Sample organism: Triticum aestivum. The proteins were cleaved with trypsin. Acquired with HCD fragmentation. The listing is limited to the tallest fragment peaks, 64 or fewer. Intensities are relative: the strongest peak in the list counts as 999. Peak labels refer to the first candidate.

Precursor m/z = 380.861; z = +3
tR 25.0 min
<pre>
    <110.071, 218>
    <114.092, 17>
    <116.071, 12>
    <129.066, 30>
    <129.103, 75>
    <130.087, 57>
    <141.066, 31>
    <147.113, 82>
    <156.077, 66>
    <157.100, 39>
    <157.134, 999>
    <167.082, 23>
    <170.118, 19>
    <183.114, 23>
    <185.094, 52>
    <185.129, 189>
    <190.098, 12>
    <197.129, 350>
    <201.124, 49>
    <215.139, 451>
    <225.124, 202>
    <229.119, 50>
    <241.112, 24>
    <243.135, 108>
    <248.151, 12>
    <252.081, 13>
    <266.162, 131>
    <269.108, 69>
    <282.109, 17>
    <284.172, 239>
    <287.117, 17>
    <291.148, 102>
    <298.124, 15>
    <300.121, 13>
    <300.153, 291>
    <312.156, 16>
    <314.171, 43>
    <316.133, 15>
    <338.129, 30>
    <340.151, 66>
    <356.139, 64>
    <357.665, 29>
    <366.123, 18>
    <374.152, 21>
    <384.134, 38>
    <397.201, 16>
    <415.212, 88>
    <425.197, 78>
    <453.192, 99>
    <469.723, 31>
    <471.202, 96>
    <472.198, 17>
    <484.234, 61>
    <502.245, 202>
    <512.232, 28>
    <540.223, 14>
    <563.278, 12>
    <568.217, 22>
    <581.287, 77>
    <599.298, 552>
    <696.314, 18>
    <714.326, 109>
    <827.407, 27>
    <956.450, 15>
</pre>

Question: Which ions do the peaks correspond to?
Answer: 147.113 [y1+ +K] | 284.172 [y2+ +H] | 415.212 [y3+ +M] | 502.245 [y4+ +S] | 599.298 [y5+ +P] | 300.153 [y5++] | 714.326 [y6+ +D] | 357.665 [y6++] | 827.407 [y7+ +L] | 956.450 [y8+ +E] | 185.129 [b2+ +AI] | 314.171 [b3+ +E] | 129.103 [y1-H2O+] | 130.087 [y1-NH3+] | 266.162 [y2-H2O+] | 397.201 [y3-H2O+] | 484.234 [y4-H2O+] | 581.287 [y5-H2O+] | 291.148 [y5-H2O++] | 696.314 [y6-H2O+] | 469.723 [y8-H2O++] | 157.134 [a2+] | 167.082 [internal-PS-H2O] | 185.094 [internal-PS] | 201.124 [internal-LD-CO] | 215.139 [internal-IE-CO] | 225.124 [internal-IE-H2O] | 229.119 [internal-LD] | 241.112 [internal-MH-CO] | 243.135 [internal-IE] | 269.108 [internal-MH] | 282.109 [internal-DPS-H2O] | 298.124 [internal-PSM-H2O] | 300.121 [internal-DPS] | 316.133 [internal-PSM] | 338.129 [internal-SMH-H2O] | 356.139 [internal-SMH] | 453.192 [internal-PSMH] | 110.071 [immonium H]

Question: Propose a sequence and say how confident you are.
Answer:
1. AIELDPSMHK | very high, 99%

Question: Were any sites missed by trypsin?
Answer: Zero.